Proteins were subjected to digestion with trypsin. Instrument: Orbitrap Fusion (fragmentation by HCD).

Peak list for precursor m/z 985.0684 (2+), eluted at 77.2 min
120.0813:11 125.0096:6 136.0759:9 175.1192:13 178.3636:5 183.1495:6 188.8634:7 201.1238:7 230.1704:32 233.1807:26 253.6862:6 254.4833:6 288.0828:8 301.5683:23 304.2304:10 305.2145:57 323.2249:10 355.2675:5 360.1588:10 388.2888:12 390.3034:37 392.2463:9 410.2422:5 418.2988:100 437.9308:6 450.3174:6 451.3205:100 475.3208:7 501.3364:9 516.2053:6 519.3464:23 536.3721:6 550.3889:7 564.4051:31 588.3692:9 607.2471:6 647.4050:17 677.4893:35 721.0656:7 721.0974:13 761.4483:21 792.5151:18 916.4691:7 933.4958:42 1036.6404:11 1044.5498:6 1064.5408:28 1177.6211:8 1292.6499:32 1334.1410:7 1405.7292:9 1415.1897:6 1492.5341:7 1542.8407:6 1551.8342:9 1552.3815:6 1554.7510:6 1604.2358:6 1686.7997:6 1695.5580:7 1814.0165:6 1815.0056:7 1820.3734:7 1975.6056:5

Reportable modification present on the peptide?
Yes, this peptide has a TMTpro tag on the N-terminus and a TMTpro tag on K12.

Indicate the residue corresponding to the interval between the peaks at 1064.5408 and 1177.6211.
The distance between the peaks is 113.0803, which fits the residue mass of leucine or isoleucine (L/I), 113.0841.

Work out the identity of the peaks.
y1 (451.3205), y2 (564.4051), y3 (677.4893), y4 (792.5151), y6 (1036.6404), y11 (1551.8342), b1 (418.2988), b2 (519.3464), b3 (647.4050), b4 (761.4483), b6 (933.4958), b7 (1064.5408), b8 (1177.6211), b9 (1292.6499), b10 (1405.7292), b2-H2O (501.3364), b6-NH3 (916.4691), a1 (390.3034), internal DML (360.1588), cleaved tag (305.2145)

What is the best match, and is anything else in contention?
(+304.21)-LTQNGDMLDLLK(+304.21) (near certain, 99%)

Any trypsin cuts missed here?
Missed sites: 0.

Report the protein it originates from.
Dedicator of cytokinesis protein 4 (Dock4, A0A8I5ZNR8), residues 578 to 589.

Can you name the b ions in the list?
b1, b2, b3, b4, b6, b7, b8, b9 and b10.